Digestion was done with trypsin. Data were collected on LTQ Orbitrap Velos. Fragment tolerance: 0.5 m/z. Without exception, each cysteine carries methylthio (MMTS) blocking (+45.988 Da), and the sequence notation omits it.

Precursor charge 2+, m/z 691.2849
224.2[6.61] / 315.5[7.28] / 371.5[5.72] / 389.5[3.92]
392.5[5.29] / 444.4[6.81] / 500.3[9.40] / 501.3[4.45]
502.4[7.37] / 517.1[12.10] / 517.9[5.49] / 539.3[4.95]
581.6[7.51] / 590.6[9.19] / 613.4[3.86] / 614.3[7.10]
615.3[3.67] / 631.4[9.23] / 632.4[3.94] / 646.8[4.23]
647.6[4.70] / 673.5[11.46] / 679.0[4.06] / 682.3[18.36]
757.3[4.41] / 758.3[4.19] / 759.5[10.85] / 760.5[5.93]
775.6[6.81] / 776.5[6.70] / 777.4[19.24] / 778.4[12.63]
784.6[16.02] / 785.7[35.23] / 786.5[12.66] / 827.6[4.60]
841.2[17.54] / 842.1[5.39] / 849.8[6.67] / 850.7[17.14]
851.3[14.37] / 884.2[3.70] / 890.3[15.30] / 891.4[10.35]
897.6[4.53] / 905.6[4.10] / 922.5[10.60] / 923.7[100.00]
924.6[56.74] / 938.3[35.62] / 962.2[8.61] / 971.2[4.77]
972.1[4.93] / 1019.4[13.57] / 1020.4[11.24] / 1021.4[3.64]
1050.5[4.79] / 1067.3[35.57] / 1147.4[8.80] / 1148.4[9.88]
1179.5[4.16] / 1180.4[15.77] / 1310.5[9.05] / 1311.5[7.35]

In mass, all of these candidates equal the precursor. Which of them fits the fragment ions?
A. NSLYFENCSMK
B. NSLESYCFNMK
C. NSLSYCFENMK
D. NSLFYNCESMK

Answer: B

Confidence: 99%
Assignments: y4 at 539.3 | y9++ at 590.6 | prec-H2O++ at 682.3 | y6 at 851.3 | y7 at 938.3 | y8 at 1067.3 | y9 at 1180.4